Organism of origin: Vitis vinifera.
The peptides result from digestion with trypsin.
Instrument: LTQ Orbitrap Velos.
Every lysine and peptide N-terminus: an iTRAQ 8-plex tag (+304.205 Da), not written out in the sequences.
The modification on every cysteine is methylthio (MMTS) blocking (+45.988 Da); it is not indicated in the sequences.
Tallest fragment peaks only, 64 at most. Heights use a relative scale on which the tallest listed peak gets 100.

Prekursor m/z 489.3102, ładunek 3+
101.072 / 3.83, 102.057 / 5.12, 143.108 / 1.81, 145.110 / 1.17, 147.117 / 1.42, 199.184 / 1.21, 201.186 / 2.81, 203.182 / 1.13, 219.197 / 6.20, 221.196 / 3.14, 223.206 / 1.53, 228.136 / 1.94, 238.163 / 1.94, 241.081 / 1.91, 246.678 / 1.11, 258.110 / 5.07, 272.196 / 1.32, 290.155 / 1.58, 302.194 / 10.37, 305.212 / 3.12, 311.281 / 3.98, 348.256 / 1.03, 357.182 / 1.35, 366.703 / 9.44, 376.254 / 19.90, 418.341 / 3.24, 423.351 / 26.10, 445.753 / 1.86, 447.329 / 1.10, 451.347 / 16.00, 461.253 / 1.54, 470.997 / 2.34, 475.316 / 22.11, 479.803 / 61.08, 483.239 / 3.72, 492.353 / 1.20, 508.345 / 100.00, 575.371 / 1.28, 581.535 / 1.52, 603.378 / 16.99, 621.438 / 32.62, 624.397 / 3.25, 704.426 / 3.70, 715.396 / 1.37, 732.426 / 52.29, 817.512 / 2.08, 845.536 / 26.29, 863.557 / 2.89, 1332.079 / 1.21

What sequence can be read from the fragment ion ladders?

Precursor m/z 489.3102 at 3+ works out to 1464.909 Da neutral mass.

For the y series, read from the C-terminus and start from water plus a proton (19.018):
y2 508.345: +489.327 = a mass that would fit G + K(+304.21)
y3 621.438: +113.093 = L/I
y5 863.557: +242.119 = a mass that would fit E + L/I, or N + Q
The last y ion falls 602.36 short of MH+, which corresponds to residues left unassigned

From a start of one proton (1.007), the b ions read from the N-terminal end:
b1 376.254: +375.247 = A with the terminal +304.21
b2 475.316: +99.062 = V
b3 603.378: +128.062 = Q
b4 732.426: +129.048 = E

Between the cleavages of b 732.426 and y 621.438, by the precursor mass: 113.06 = L/I

That gives AVQELL[489.327 Da]; these steps do not settle the rest. L is written for L/I.

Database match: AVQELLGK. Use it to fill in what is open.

489.327 Da is GK[+304.2054], whose residues add up to 489.322.
Its calculated mass is 1464.913 Da, and the precursor gives 1464.909.

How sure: 0.99
Assigned peaks:
* 101.07 = imm(Q)
* 102.06 = imm(E)
* 228.14 = internal VQ
* 258.11 = internal QE
* 305.21 = cleaved tag
* 348.26 = a1
* 357.18 = internal VQE
* 376.25 = b1
* 447.33 = a2
* 475.32 = b2
* 508.35 = y2
* 575.37 = a3
* 603.38 = b3
* 621.44 = y3
* 704.43 = a4
* 715.40 = b4-17
* 732.43 = b4
* 817.51 = a5
* 845.54 = b5
* 863.56 = y5